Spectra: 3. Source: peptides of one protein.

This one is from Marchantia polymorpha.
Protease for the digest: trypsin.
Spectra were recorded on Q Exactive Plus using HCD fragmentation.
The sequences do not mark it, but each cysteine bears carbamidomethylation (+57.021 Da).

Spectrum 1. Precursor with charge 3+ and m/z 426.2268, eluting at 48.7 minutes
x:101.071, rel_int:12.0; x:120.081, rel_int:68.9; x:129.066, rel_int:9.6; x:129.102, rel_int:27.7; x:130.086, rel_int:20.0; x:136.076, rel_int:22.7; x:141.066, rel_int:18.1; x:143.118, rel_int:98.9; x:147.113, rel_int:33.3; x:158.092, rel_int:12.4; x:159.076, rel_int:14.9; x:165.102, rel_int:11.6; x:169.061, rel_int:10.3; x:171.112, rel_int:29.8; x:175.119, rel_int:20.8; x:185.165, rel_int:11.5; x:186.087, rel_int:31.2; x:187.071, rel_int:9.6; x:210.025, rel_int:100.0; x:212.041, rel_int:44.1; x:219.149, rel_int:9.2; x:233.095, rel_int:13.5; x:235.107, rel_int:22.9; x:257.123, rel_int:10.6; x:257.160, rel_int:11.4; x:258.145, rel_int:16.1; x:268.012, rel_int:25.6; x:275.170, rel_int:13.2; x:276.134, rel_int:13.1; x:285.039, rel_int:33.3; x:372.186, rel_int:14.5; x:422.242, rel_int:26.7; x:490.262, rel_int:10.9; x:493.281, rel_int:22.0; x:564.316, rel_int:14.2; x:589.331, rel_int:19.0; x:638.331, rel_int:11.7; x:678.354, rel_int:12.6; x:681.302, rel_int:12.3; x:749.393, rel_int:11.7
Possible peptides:
* GLGQTAANAAFQK 0.99
Peak annotations:
- 101.071: imm Q
- 120.081: imm F
- 129.102: y1-18
- 130.086: y1-17
- 143.118: a2
- 147.113: y1
- 171.112: b2
- 257.123: AAN internal
- 257.160: y2-18
- 258.145: y2-17
- 275.170: y2
- 372.186: QTAA internal
- 422.242: y3
- 493.281: y4
- 564.316: y5
- 678.354: y6
- 749.393: y7

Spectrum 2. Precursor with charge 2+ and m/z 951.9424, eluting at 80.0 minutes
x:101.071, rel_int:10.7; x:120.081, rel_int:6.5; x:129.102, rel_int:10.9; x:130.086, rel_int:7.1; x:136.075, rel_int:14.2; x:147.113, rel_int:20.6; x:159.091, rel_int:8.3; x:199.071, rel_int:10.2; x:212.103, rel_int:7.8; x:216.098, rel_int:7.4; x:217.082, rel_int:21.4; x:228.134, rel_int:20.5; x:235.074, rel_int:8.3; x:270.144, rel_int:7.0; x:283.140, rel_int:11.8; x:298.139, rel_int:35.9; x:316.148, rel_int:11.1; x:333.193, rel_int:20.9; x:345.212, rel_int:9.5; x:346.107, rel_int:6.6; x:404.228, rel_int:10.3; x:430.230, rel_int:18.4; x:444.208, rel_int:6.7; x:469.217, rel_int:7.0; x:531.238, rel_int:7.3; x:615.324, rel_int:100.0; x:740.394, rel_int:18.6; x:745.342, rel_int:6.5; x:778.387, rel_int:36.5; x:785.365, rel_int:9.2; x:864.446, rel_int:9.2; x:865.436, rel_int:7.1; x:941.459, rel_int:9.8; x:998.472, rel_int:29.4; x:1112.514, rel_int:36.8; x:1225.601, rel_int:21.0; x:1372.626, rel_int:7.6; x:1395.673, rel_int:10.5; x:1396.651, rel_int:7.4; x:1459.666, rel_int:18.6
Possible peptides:
* DTVQSM(ox)LNGYYPNAWK 0.99
Peak annotations:
- 101.071: imm Q
- 129.102: y1-18
- 130.086: y1-17
- 136.075: imm Y
- 147.113: y1
- 159.091: imm W
- 199.071: b2-18
- 212.103: PN internal
- 216.098: QS internal
- 217.082: b2
- 228.134: VQ internal
- 235.074: SM(ox) internal
- 283.140: PNA internal
- 298.139: b3-18
- 316.148: b3
- 333.193: y2
- 404.228: y3
- 444.208: b4
- 469.217: PNAW internal
- 531.238: b5
- 615.324: y5
- 778.387: y6
- 785.365: y13-18^2
- 998.472: y8
- 1112.514: y9
- 1225.601: y10
- 1372.626: y11
- 1395.673: y12-64
- 1459.666: y12

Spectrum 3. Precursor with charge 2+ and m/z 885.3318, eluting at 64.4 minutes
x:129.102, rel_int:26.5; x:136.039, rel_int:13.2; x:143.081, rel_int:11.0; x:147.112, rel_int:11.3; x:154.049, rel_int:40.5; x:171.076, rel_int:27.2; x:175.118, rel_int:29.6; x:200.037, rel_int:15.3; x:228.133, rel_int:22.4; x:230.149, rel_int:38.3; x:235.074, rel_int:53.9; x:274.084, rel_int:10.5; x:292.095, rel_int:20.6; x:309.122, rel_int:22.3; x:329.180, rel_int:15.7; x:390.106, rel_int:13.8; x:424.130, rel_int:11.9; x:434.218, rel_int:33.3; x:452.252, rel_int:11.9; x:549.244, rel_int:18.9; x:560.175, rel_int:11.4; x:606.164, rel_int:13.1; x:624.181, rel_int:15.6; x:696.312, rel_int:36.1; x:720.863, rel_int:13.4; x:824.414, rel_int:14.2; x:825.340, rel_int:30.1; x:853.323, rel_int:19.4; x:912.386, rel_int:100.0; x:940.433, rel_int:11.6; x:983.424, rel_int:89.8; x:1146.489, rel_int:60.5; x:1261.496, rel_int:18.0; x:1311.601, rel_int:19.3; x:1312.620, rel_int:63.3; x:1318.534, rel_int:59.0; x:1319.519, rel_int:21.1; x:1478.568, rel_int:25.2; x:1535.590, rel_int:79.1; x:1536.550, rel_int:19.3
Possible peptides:
* SM(ox)GCGDYASEFDCVR 0.99
Peak annotations:
- 171.076: b2-64
- 175.118: y1
- 235.074: b2
- 274.084: b3-18
- 292.095: b3
- 390.106: GCGD internal
- 434.218: y3
- 549.244: y4
- 560.175: b6-64
- 606.164: b6-18
- 696.312: y5
- 912.386: y7
- 983.424: y8
- 1146.489: y9
- 1318.534: y11
- 1478.568: y12
- 1535.590: y13

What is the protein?
glucan 1,3-beta-glucosidase (MARPO_0075s0023, A0A2R6WM16).

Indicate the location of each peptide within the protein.
SMGCGDYASEFDCVR (35-49), GLGQTAANAAFQK (50-62), DTVQSMLNGYYPNAWK (196-211).

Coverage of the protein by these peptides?
Coverage 12% (44/380 residues).